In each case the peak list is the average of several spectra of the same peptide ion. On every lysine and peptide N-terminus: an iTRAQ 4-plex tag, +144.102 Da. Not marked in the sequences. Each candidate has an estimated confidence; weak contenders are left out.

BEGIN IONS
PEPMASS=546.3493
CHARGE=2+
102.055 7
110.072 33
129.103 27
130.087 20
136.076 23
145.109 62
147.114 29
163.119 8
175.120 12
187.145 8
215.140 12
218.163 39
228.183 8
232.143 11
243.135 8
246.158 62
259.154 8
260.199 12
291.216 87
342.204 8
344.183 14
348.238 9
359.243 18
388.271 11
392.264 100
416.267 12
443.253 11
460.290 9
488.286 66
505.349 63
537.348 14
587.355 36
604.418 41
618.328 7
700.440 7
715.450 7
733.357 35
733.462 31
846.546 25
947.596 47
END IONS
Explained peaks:
- 291.216: y1 +K
- 392.264: y2 +T
- 505.349: y3 +L
- 604.418: y4 +V
- 733.462: y5 +E
- 846.546: y6 +L
- 246.158: b1 +T
- 359.243: b2 +L
- 488.286: b3 +E
- 587.355: b4 +V
- 700.440: b5 +L
- 715.450: y5-H2O
- 218.163: a1
- 460.290: a3
- 537.348: parent-H2O^2+
- 187.145: int. LT-CO
- 215.140: int. LT
- 243.135: int. LE
- 342.204: int. LEV
- 443.253: int. EVLT
- 102.055: immonium E
- 145.109: intact tag
Top hit: TLEVLTK
Estimated probability: 50%
Next best: TIEVITK (confidence 50%)

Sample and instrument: The sample is from Plasmodium falciparum. Peptides were fragmented with HCD.